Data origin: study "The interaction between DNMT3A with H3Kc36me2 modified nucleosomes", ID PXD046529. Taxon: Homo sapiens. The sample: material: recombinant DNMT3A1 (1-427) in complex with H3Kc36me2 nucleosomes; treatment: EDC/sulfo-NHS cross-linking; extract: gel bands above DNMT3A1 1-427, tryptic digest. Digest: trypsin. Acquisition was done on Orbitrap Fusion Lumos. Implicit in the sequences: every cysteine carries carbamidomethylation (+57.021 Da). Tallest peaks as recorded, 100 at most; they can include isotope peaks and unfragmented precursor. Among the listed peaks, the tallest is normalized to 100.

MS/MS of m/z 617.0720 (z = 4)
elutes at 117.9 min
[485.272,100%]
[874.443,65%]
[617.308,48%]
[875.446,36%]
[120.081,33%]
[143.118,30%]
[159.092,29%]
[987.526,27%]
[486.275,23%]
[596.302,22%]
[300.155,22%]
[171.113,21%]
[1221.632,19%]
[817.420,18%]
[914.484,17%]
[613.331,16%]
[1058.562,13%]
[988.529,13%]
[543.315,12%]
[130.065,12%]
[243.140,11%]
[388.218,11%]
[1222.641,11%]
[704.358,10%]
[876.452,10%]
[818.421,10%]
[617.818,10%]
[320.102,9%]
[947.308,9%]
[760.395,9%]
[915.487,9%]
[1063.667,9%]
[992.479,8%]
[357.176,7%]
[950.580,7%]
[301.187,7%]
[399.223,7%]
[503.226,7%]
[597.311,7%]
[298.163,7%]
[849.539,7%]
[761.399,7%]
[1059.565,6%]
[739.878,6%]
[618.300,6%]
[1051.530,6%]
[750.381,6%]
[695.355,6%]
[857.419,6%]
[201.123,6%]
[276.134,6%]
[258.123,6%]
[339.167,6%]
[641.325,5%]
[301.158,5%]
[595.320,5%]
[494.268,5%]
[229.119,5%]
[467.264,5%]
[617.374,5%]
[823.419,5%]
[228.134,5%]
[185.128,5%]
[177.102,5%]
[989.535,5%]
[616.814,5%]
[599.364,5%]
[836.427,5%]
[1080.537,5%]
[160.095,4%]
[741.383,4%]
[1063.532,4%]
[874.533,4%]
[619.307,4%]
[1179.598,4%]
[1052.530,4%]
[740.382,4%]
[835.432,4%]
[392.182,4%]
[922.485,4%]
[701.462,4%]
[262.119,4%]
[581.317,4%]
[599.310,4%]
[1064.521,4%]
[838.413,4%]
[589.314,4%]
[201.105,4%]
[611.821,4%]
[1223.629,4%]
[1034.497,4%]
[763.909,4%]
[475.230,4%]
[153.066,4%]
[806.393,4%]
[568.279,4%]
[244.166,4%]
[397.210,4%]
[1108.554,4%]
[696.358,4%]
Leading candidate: AVEVQNKPMIE(-h2o)WALGGFQPSGPK 0.80
Neutral mass: 2464.259 Da
Fragment ions: 485.272 y5; 874.443 y9; 875.446 y9 iso1; 120.081 Imm-F; 143.118 a2; 159.092 Imm-W; 987.526 y10; 486.275 y5 iso1; 596.302 y6-NH3; 300.155 b3; 171.113 b2; 1221.632 b11; 817.420 y8; 613.331 y6; 1058.562 y11; 988.529 y10 iso1; 243.140 y5²⁺; 388.218 y4; 1222.641 b11 iso1; 704.358 b12²⁺; 876.452 y9 iso2; 818.421 y8 iso1; 760.395 y7; 357.176 int. EVQ; 301.187 y3; 399.223 b4; 597.311 y6-NH3 iso1; 298.163 y6-H2O²⁺; 761.399 y7 iso1; 1059.565 y11 iso1; 739.878 b13²⁺; 695.355 b12-H2O²⁺; 857.419 y9-NH3; 201.123 int. VE-CO; 276.134 int. FQ; 258.123 int. WA; 339.167 int. PSGP; 641.325 b6; 301.158 b3 iso1; 595.320 y6-H2O; 494.268 y10²⁺; 229.119 int. VE; 467.264 y5-H2O; 228.134 int. VQ; 185.128 int. AL; 989.535 y10 iso2; 160.095 Imm-W iso1; 740.382 b13²⁺ iso1; 262.119 int. GGF; 599.310 y22⁴⁺; 244.166 y2